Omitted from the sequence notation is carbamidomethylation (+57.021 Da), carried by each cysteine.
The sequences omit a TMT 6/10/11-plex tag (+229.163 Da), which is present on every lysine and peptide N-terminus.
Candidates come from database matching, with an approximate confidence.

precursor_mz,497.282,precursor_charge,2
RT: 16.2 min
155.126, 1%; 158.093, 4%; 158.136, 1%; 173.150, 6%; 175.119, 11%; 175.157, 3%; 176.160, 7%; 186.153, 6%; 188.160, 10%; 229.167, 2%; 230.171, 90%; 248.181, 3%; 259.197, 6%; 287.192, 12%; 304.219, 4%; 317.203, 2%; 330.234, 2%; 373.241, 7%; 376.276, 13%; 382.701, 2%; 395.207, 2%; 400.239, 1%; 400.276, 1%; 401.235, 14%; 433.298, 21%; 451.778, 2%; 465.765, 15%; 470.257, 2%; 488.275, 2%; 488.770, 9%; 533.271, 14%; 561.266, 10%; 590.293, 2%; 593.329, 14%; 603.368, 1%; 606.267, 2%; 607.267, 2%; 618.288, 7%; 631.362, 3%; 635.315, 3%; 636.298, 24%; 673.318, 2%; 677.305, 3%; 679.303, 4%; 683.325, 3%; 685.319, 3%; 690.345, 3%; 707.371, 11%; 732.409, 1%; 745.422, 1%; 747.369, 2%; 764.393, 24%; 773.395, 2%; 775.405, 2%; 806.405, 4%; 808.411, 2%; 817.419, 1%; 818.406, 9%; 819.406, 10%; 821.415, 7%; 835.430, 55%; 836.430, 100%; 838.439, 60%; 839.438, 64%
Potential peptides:
1. GLSGSTSR (90%)
Modifications: only the fixed ones
Chemical formula: C37[13C]4H73N12[15N]O15
Calculated mass: 992.5454 Da
Intensity explained: 22%
Cleavages seen: 5 of 7
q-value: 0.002
Organism: Mus musculus
Precursor neutral mass: 992.549 Da
Stretches of unproven order: S3-S5
Fragment assignments: 175.119 -> y1, 707.371 -> y7, 287.192 -> b1, 400.276 -> b2, 631.362 -> b5, 732.409 -> b6, 158.093 -> y1-17, 690.345 -> y7-17, 259.197 -> a1, 603.368 -> a5, 488.275 -> precursor-18^2+, 488.770 -> precursor-17^2+, 230.171 -> cleaved tag

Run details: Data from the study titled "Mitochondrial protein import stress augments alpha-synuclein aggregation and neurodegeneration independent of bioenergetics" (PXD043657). Sample from Mus musculus. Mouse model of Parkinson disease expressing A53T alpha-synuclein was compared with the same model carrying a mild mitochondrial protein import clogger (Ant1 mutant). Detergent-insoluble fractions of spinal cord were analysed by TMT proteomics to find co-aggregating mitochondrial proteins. Sample conditions: material: spinal cord, Triton X-100 insoluble fraction; extract: 0.5% Triton X-100 insoluble fraction. Proteolysis: trypsin. The peptides were measured on Orbitrap Fusion Lumos.